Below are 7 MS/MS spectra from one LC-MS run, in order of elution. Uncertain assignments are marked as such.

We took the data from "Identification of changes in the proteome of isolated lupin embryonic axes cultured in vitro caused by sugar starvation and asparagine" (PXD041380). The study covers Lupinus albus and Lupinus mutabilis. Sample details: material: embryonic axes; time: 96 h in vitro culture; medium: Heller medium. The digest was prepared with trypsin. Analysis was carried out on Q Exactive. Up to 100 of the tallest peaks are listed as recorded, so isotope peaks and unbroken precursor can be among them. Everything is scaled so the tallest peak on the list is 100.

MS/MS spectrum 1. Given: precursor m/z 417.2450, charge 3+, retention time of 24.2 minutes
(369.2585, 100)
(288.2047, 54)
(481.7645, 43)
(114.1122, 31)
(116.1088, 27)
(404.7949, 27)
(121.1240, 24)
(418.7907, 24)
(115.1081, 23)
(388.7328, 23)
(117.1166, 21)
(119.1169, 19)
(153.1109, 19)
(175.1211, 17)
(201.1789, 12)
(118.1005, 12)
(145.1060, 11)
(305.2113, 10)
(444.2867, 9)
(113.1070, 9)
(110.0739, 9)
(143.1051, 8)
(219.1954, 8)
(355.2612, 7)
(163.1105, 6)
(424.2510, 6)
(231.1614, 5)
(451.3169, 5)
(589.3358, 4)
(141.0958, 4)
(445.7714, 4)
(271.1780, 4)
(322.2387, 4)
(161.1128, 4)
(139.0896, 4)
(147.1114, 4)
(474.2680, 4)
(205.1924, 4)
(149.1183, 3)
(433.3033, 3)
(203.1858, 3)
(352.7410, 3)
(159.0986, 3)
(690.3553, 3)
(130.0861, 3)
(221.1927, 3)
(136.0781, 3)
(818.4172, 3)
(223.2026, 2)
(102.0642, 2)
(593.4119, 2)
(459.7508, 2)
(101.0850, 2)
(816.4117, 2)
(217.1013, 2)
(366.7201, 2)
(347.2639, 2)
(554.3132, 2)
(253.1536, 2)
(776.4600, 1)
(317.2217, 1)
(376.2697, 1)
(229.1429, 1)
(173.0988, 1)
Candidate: (+304.21)-RVTDADLR
Assignment confidence: strong
Alternative assignments: none in contention
Peak labels: 288.2047 [y2]; 481.7645 [b6 2+]; 114.1122 [reporter ion]; 116.1088 [reporter ion]; 115.1081 [reporter ion]; 388.7328 [b4 2+]; 117.1166 [reporter ion]; 119.1169 [reporter ion]; 175.1211 [y1]; 305.2113 [intact tag]; 113.1070 [reporter ion]; 424.2510 [b5 2+]; 231.1614 [b1 2+]; 271.1780 [y2-NH3]; 474.2680 [y4]; 776.4600 [b4]

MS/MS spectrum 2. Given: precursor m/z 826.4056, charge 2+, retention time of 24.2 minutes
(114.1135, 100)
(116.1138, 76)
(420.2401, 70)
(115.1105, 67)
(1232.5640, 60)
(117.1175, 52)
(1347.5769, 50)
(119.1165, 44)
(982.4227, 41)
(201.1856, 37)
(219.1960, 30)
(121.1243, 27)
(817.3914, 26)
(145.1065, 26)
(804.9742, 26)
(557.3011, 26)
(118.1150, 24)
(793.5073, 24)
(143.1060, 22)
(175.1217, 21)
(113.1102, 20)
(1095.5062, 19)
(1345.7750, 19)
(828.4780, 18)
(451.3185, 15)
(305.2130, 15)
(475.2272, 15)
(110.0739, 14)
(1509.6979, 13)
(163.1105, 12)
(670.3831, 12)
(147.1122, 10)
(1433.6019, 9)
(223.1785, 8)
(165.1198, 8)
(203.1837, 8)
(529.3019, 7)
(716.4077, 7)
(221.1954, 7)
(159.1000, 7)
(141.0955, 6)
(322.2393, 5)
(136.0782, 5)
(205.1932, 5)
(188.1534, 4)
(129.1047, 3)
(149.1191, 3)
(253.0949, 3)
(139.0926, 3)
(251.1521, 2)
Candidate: (+304.21)-DHISAYGEGNER
Assignment confidence: moderate
Alternative assignments: none in contention
Peak labels: 114.1135 [reporter ion]; 116.1138 [reporter ion]; 420.2401 [b1]; 115.1105 [reporter ion]; 1232.5640 [y11]; 117.1175 [reporter ion]; 119.1165 [reporter ion]; 982.4227 [y9]; 817.3914 [parent-H2O 2+]; 557.3011 [b2]; 118.1150 [reporter ion]; 175.1217 [y1]; 113.1102 [reporter ion]; 1095.5062 [y10]; 305.2130 [intact tag]; 475.2272 [y4]; 670.3831 [b3]; 529.3019 [a2]; 136.0782 [Y immonium]; 251.1521 [int HI]

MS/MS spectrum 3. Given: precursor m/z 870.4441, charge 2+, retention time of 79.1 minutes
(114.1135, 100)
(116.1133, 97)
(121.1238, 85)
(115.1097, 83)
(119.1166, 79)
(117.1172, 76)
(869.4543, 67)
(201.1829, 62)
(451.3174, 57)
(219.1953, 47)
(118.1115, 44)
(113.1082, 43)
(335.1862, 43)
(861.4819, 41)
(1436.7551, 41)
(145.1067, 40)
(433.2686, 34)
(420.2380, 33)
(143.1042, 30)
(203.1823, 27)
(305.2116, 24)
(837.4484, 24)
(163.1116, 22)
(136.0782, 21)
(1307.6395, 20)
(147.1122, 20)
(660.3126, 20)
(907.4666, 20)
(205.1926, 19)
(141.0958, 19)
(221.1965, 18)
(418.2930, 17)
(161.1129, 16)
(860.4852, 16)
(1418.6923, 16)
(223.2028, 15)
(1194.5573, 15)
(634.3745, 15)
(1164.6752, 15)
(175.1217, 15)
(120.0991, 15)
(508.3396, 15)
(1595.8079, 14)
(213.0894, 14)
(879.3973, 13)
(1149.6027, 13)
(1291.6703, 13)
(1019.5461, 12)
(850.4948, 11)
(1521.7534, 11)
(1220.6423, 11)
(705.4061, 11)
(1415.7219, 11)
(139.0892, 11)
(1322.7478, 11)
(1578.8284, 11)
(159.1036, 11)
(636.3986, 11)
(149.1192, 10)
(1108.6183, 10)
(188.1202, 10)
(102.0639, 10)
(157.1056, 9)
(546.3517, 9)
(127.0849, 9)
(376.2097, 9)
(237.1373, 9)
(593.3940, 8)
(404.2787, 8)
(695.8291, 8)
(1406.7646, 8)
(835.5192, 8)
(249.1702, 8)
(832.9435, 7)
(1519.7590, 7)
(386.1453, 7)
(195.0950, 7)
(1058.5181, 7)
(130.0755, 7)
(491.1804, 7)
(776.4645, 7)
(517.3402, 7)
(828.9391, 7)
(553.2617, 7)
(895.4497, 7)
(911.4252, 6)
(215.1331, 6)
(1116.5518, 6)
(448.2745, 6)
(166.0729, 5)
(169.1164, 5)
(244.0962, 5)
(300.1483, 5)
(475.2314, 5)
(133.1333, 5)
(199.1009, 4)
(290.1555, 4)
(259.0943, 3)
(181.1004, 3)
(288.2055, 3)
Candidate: unidentified

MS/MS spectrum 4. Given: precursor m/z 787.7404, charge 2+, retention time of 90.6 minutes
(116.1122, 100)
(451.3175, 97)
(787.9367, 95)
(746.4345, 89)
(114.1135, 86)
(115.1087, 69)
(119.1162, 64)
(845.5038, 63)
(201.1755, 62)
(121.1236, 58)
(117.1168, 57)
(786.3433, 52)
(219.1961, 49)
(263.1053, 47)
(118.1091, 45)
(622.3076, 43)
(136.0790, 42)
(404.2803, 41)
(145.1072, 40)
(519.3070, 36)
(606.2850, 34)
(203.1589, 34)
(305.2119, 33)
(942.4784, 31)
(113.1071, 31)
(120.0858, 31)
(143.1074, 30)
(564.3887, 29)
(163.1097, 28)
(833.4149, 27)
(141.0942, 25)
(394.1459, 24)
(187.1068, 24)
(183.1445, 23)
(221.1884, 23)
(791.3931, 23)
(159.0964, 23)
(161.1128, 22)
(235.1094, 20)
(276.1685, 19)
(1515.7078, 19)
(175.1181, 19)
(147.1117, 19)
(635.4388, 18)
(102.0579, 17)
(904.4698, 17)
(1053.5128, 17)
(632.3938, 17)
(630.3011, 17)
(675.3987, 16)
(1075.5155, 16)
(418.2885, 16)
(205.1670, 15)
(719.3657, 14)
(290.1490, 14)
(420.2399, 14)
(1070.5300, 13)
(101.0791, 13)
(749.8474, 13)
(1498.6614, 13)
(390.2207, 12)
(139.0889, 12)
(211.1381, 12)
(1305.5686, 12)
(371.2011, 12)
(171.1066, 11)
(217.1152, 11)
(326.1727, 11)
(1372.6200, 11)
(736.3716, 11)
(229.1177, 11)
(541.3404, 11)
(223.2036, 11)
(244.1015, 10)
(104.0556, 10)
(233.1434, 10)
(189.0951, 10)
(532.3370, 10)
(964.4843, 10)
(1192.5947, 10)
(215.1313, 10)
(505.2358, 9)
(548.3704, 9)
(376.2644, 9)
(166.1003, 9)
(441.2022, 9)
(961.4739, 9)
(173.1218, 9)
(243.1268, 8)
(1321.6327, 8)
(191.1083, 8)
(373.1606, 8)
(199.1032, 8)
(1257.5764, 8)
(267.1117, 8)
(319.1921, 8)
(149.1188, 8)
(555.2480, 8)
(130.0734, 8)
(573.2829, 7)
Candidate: unidentified

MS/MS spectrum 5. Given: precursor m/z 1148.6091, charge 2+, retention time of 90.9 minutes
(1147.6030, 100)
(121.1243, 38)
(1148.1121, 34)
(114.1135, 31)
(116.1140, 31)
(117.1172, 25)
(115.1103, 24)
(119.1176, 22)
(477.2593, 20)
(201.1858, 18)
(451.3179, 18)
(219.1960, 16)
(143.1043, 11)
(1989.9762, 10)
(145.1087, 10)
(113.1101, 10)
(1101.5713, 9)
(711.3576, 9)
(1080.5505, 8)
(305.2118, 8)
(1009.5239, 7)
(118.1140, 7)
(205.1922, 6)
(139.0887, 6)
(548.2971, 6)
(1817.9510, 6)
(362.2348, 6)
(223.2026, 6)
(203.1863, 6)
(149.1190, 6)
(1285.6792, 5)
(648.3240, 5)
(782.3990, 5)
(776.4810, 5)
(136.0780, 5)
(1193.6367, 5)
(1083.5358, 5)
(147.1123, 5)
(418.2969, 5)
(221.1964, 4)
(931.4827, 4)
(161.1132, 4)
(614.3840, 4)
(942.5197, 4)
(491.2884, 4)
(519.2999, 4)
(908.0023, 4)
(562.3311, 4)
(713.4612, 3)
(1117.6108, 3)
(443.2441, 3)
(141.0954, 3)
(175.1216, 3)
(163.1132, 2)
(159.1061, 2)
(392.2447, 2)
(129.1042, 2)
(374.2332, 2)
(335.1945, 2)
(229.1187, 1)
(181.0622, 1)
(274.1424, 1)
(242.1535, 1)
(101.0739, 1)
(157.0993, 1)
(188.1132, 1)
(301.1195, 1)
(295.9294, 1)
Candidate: no confident match

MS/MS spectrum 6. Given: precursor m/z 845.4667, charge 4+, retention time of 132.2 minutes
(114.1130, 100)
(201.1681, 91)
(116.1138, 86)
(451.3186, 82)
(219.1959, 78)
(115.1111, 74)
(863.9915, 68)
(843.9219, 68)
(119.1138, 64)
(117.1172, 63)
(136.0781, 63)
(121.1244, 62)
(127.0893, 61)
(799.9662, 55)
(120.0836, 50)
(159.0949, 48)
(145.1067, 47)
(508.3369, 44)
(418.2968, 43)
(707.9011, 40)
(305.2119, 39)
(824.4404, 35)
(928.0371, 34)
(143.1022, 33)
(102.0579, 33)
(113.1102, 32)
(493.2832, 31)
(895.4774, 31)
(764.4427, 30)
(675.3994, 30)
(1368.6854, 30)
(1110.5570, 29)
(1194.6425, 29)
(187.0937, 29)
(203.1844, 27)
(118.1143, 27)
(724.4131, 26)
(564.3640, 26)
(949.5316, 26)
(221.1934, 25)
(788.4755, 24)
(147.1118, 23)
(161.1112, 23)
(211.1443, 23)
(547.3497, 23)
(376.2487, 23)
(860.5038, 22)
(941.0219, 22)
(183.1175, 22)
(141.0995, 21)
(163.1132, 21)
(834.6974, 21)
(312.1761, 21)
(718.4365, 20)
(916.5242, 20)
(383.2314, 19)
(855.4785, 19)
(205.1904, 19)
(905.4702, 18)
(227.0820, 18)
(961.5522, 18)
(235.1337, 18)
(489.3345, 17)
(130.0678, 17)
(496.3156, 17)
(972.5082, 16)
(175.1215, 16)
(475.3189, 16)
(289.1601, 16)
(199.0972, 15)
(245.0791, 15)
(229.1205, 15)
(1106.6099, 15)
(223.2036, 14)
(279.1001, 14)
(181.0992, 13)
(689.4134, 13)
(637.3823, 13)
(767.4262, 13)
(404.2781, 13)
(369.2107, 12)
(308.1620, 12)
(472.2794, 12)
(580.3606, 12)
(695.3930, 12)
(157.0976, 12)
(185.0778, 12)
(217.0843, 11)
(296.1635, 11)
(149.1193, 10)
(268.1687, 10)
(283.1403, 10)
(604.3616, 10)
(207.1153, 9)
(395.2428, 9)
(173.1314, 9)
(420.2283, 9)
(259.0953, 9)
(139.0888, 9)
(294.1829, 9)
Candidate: none found

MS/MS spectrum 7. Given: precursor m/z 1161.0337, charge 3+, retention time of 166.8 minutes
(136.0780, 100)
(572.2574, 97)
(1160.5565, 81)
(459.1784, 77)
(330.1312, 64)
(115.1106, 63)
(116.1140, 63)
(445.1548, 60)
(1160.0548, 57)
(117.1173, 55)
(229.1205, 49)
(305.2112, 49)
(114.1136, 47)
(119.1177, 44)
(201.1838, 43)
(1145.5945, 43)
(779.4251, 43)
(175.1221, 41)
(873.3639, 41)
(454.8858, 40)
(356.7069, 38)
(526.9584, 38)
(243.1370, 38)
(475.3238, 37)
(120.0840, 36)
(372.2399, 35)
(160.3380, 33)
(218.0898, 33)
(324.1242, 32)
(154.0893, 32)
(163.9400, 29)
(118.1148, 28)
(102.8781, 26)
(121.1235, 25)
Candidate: unknown